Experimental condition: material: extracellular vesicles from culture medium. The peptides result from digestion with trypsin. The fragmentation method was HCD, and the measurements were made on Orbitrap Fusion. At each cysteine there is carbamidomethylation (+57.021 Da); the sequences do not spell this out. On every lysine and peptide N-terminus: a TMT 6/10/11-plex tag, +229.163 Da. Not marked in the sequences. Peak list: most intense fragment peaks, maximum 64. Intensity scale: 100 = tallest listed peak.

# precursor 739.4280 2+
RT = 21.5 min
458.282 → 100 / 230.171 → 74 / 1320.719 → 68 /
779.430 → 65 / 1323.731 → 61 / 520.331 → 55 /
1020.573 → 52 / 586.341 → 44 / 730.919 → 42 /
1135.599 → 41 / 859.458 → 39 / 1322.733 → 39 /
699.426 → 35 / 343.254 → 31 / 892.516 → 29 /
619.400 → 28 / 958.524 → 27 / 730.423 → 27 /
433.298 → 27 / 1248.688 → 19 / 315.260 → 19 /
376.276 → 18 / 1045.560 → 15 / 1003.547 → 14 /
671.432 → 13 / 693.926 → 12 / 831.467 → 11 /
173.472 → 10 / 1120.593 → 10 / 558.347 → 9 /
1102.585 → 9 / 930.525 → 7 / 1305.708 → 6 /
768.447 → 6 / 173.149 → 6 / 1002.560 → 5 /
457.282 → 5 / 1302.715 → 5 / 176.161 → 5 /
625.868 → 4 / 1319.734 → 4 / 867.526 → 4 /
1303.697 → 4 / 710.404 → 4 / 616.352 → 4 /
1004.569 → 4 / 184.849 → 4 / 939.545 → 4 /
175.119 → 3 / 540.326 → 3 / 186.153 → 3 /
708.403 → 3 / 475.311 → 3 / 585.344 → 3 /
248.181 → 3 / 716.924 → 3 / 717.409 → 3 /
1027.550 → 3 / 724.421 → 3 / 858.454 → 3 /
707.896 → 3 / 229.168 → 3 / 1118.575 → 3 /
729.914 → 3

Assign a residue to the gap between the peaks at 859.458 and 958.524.
It works out to 99.066, which fits valine (V) (residue mass 99.068).

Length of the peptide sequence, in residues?
Its length is 9 residues.

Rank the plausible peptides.
1. LN(deam)QLCVSGK - very high

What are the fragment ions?
b2 = 458.282, tag ion = 230.171, y5 = 779.430, y3 = 520.331, y7 = 1020.573, b3 = 586.341, p-NH3^2 = 730.919, y8 = 1135.599, b5 = 859.458, b4 = 699.426, b1 = 343.254, y6 = 892.516, y4 = 619.400, b6 = 958.524, p-H2O^2 = 730.423, y2 = 433.298, a1 = 315.260, y1 = 376.276, b7 = 1045.560, y7-NH3 = 1003.547, a4 = 671.432, a3 = 558.347, b8 = 1102.585, a6 = 930.525, y7-H2O = 1002.560, b7-H2O = 1027.550, y8-NH3 = 1118.575

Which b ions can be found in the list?
b1, b2, b3, b4, b5, b6, b7 and b8.

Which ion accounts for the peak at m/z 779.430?
You are looking at y5 at m/z 779.430, which corresponds to the last 5 residues (CVSGK), charge 1+.

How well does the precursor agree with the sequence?
The calculated value is m/z 739.4261, and the resulting error is +2.6 ppm.